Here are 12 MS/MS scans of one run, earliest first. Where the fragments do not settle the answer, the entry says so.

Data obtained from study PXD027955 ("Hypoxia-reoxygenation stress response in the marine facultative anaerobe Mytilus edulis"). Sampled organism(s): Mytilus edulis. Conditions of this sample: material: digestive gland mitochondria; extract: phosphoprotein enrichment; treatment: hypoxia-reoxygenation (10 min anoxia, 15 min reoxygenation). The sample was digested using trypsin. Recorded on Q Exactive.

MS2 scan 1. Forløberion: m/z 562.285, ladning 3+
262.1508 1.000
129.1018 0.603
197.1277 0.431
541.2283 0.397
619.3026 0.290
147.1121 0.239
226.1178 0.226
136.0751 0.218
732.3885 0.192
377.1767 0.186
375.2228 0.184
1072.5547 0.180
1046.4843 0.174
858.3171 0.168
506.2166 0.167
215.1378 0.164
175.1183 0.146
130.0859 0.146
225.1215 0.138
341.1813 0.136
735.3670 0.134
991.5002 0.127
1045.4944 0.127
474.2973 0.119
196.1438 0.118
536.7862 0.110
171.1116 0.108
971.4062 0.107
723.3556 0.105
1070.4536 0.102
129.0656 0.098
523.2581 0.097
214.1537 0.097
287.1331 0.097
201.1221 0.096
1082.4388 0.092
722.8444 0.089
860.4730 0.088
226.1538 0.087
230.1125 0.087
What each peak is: 175.1183 = y1 +R; 262.1508 = y2 +S; 377.1767 = y3 +N[+0.9840]; 506.2166 = y4 +E; 619.3026 = y5 +L; 732.3885 = y6 +L; 860.4730 = y7 +K; 1072.5547 = y9 +PD; 536.7862 = y9++; 735.3670 = y13-NH3++; 171.1116 = a2; 287.1331 = internal QTG; 341.1813 = internal PDK
Sequences that fit:
- TPQTGQPDKLLEN[+0.9840]SR (very high)

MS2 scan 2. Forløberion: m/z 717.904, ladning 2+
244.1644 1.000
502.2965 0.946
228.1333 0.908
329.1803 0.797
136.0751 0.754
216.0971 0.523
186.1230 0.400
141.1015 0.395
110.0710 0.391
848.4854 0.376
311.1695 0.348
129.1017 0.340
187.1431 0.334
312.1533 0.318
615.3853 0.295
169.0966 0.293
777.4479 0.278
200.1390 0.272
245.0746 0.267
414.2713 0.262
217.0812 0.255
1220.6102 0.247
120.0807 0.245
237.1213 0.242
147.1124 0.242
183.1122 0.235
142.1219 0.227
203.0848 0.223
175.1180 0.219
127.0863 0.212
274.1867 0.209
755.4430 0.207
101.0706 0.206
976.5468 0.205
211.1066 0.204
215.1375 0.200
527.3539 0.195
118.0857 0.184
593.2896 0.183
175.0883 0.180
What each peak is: 118.0857 = y1 +V; 502.2965 = y4 +K[+57.0215]QA; 615.3853 = y5 +I; 228.1333 = b2 +IN; 329.1803 = b3 +T; 593.2896 = b5 +YT; 211.1066 = b2-NH3; 311.1695 = b3-H2O; 312.1533 = b3-NH3; 200.1390 = a2; 101.0706 = imm Q; 136.0751 = imm Y
Sequences that fit:
- INTYTNLIK[+57.0215]QAV (moderate)

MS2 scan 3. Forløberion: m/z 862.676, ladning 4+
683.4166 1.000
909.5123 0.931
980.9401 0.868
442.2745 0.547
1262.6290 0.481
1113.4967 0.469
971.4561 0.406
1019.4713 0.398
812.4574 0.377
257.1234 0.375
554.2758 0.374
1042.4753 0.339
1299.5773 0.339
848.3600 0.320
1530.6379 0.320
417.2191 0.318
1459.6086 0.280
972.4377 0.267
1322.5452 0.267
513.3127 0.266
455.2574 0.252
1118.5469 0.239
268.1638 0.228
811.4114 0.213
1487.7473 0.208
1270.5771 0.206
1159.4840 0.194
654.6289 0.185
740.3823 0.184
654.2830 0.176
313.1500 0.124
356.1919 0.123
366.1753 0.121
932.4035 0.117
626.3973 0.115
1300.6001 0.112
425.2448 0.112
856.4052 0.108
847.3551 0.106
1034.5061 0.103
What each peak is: 442.2745 = y4; 513.3127 = y5 +A; 626.3973 = y6 +L; 683.4166 = y7 +G; 812.4574 = y8 +E; 909.5123 = y9 +P; 455.2574 = y9++; 425.2448 = y4-NH3; 268.1638 = internal PGL
Sequences that fit:
- NTALAEQIHTC[+57.0215]SVPGHGISSYEANPEGLAPGLR as its M+1 isotope (low)
- N[+0.9840]TALAEQIHTC[+57.0215]SVPGHGISSYEANPEGLAPGLR (very low)

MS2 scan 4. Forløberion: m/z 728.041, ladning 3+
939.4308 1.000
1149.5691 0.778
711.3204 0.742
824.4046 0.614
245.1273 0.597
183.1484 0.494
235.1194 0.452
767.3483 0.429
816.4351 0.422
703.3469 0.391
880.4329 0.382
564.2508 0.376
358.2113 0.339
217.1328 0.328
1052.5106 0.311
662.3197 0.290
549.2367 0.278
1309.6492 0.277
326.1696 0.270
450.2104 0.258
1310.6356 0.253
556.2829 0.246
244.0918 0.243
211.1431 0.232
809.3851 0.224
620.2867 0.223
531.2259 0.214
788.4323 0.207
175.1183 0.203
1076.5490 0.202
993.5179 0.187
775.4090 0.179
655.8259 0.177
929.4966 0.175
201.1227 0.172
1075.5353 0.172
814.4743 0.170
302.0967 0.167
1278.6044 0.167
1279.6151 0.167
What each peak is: 175.1183 = y1 +R; 450.2104 = y4 +GMS; 564.2508 = y5 +N; 711.3204 = y6 +F; 824.4046 = y7 +I; 939.4308 = y8 +D; 1052.5106 = y9 +I; 1149.5691 = y10 +P; 1278.6044 = y11 +E; 244.0918 = b2 +EN; 549.2367 = b5 +PHA; 662.3197 = b6 +I; 775.4090 = b7 +I; 245.1273 = y2-NH3; 531.2259 = b5-H2O; 183.1484 = internal PI-CO; 211.1431 = internal PI; 235.1194 = internal PH; 326.1696 = internal PID; 1279.6151 = y11 13C
Sequences that fit:
- ENPHAIIKEPIDIFNGMSR as its M+1 isotope (very high)

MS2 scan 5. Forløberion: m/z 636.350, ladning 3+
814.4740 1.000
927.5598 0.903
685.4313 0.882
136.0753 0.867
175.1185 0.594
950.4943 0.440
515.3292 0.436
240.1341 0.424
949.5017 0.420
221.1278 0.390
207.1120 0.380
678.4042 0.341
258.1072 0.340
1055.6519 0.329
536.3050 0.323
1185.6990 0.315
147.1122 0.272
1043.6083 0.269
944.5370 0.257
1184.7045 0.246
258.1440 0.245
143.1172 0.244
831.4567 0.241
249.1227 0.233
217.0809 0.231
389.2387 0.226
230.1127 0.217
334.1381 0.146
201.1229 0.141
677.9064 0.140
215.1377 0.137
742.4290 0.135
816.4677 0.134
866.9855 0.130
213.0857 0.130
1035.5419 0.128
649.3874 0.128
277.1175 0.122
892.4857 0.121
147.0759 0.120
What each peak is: 175.1185 = y1 +R; 515.3292 = y4 +NLI; 685.4313 = y6 +GI; 814.4740 = y7 +E; 927.5598 = y8 +L; 1055.6519 = y9 +K; 1184.7045 = y10 +E; 649.3874 = y11++ +L; 677.9064 = y12++ +G; 742.4290 = y13++ +E; 258.1072 = b3-H2O; 147.0759 = a2; 221.1278 = internal TF-CO; 240.1341 = internal EK-H2O; 249.1227 = internal TF; 258.1440 = internal EK; 277.1175 = internal FE; 334.1381 = internal FEG; 678.4042 = y12++ 13C; 1185.6990 = y10 13C
Sequences that fit:
- SSTFEGLEKLEGINLIR as its M+1 isotope (very high)

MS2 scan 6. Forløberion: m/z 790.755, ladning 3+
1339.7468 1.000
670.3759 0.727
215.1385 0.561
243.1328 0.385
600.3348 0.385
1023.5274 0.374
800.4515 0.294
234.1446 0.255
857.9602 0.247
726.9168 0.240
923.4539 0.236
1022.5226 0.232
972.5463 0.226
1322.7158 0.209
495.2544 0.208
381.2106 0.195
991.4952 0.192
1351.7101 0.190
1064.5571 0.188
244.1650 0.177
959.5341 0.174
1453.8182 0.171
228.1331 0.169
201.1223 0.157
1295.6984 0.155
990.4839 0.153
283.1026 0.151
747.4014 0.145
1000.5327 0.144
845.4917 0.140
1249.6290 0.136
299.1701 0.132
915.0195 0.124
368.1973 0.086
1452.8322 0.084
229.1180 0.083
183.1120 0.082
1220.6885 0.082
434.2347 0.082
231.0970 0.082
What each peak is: 234.1446 = y2 +SK; 381.2106 = y3 +F; 495.2544 = y4 +N; 972.5463 = y9; 1339.7468 = y12 +PNR; 670.3759 = y12++; 1452.8322 = y13 +L; 726.9168 = y13++; 800.4515 = y14++ +F; 857.9602 = y15++ +D; 1064.5571 = y19++; 243.1328 = b2 +IE; 1322.7158 = y12-NH3; 215.1385 = a2; 201.1223 = internal LD-CO; 228.1331 = internal NL; 229.1180 = internal LD
Sequences that fit:
- IEEGNLDFLPNRPPGLINFSK (high)

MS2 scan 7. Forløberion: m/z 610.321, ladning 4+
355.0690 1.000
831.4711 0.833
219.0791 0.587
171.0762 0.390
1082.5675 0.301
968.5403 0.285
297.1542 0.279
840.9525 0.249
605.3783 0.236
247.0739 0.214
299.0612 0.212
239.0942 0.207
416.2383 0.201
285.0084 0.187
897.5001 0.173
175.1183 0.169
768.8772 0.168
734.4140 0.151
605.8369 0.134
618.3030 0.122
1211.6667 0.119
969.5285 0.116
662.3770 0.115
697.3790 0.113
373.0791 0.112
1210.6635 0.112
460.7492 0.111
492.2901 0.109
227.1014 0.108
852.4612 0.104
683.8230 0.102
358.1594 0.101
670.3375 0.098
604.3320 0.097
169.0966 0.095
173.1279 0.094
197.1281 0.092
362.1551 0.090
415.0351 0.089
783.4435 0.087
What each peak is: 175.1183 = y1 +R; 492.2901 = y4 +VFA; 605.3783 = y5 +I; 734.4140 = y6 +E; 831.4711 = y7 +P; 416.2383 = y7++; 968.5403 = y8 +H; 1082.5675 = y9 +N; 1210.6635 = y10 +K; 605.8369 = y10++; 662.3770 = y11++ +L; 783.4435 = y13++ +EI; 840.9525 = y14++ +D; 897.5001 = y15++ +I; 697.3790 = y18+++ +PAQ; 247.0739 = b2 +DM; 219.0791 = a2; 169.0966 = internal PA; 227.1014 = internal PE; 297.1542 = internal PAQ; 358.1594 = internal IDE; 1211.6667 = y10 13C
Sequences that fit:
- DMTPAQIDEILKNHPEIVFAR as its M+1 isotope (very high)

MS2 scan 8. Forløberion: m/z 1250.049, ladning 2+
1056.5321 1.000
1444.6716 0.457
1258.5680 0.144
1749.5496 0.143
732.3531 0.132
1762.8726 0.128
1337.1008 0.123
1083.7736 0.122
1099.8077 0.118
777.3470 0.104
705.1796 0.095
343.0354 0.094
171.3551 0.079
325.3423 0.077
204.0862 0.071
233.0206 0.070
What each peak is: 732.3531 = y5; 1056.5321 = y8 +PQV; 1444.6716 = y11 +WSD
Sequences that fit:
- GDFEC[+57.0215]QGFIWSDPQVSHWFR as its M+1 isotope (low)

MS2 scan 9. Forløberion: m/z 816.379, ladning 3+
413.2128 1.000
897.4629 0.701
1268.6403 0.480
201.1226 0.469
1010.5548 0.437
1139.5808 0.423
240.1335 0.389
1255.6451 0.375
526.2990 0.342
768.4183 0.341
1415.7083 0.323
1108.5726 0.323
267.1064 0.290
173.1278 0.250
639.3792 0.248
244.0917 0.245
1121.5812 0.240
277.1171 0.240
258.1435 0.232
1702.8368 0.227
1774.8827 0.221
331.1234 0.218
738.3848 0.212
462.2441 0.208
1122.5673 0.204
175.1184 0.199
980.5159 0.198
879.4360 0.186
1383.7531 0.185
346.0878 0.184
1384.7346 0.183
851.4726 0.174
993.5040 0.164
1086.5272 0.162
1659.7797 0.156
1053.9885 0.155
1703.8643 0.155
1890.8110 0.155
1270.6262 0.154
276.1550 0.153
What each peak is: 276.1550 = y2 +EK; 413.2128 = y3 +H; 526.2990 = y4 +I; 639.3792 = y5 +L; 768.4183 = y6 +E; 897.4629 = y7 +E; 1010.5548 = y8 +I; 1139.5808 = y9 +E; 1268.6403 = y10 +E; 1415.7083 = y11 +F; 1659.7797 = y13 +DE; 201.1226 = b2 +LS; 258.1435 = b3 +G; 1121.5812 = y9-H2O; 1122.5673 = y9-NH3; 240.1335 = b3-H2O; 173.1278 = a2; 244.0917 = internal GAD; 267.1064 = internal HE; 277.1171 = internal EF; 331.1234 = internal SGAD; 346.0878 = internal DDD
Sequences that fit:
- LSGADLDDDEFEEIEELIHEK as its M+1 isotope (very high)

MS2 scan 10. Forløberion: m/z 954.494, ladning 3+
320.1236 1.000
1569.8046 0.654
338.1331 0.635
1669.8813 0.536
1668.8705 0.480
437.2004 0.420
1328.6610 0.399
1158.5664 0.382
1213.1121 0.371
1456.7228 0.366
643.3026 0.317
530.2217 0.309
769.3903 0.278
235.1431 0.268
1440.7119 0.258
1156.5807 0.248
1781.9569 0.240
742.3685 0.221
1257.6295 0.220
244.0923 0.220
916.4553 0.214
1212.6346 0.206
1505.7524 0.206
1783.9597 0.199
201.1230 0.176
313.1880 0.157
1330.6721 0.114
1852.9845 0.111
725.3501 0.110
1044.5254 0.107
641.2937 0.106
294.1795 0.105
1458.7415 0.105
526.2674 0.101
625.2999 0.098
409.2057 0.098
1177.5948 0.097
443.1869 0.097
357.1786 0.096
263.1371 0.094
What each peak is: 294.1795 = y2 +FK; 526.2674 = y4 +TM; 641.2937 = y5 +D; 769.3903 = y6 +K; 916.4553 = y7 +F; 1044.5254 = y8 +Q; 1158.5664 = y9 +N; 1257.6295 = y10 +V; 1328.6610 = y11 +A; 1456.7228 = y12 +Q; 1569.8046 = y13 +L; 1668.8705 = y14 +V; 1781.9569 = y15 +I; 1852.9845 = y16 +A; 1212.6346 = y21++; 338.1331 = b3 +SSY; 437.2004 = b4 +V; 320.1236 = b3-H2O; 409.2057 = a4; 201.1230 = internal LS; 235.1431 = internal YV-CO; 244.0923 = internal DQ; 263.1371 = internal YV; 313.1880 = internal QAI; 443.1869 = internal DQQA; 1669.8813 = y14 13C
Sequences that fit:
- SSYVLSDQQAIVLQAVNQFKDTMFK as its M+1 isotope (moderate)
- SSYVLSDQ[+0.9840]QAIVLQAVNQFKDTMFK (very low)
- SSYVLSDQQ[+0.9840]AIVLQAVNQFKDTMFK (very low)

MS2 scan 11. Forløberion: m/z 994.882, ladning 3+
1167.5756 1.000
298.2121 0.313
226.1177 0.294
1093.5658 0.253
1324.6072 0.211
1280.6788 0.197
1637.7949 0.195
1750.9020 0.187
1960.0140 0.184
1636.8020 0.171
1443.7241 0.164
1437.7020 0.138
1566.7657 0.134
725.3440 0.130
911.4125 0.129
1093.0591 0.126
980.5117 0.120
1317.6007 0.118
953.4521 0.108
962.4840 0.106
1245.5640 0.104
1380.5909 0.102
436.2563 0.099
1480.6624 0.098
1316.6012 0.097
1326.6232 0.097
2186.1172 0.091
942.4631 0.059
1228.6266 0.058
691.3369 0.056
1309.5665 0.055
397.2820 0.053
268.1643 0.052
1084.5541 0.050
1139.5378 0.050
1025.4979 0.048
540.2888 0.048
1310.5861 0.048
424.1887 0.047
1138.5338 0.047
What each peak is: 725.3440 = y6; 911.4125 = y8 +AD; 1138.5338 = y10 +NL; 1324.6072 = y11 +W; 1437.7020 = y12 +I; 1636.8020 = y14 +AQ; 1960.0140 = y17 +PIL; 980.5117 = y17++; 1093.0591 = y19++ +PQ; 1228.6266 = y22++ +TGL; 298.2121 = b3 +ALL; 397.2820 = b4 +V; 1084.5541 = y19-NH3++; 268.1643 = internal GLP; 436.2563 = internal LPQP; 1093.5658 = y19++ 13C; 1139.5378 = y10 13C; 1637.7949 = y14 13C
Sequences that fit:
- ALLVQTGLPQPILAQIWNLADYDKDGK as its M+2 isotope (high)

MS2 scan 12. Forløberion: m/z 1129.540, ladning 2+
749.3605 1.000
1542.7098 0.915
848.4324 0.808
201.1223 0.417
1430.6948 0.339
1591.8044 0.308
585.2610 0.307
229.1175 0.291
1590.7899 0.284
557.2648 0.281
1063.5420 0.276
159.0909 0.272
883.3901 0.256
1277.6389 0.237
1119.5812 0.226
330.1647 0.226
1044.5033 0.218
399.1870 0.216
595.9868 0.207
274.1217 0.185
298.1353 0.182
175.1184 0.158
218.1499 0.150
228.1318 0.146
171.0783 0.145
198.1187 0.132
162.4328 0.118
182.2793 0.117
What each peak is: 218.1499 = y2 +AK; 749.3605 = y7; 848.4324 = y8 +V; 229.1175 = b2 +DL; 330.1647 = b3 +T; 1590.7899 = y15-CH4SO; 399.1870 = b4-H2O; 585.2610 = b5-H2O; 201.1223 = a2; 228.1318 = internal IN; 159.0909 = imm W; 1591.8044 = y15-CH4SO 13C
Sequences that fit:
- DLTSWINSMM[+15.9949]TLVSSDELAK as its M+1 isotope (very low)
- DLTSWINSM[+15.9949]MTLVSSDELAK as its M+1 isotope (very low)
- DLTSWIN[+0.9840]SM[+15.9949]MTLVSSDELAK (very low)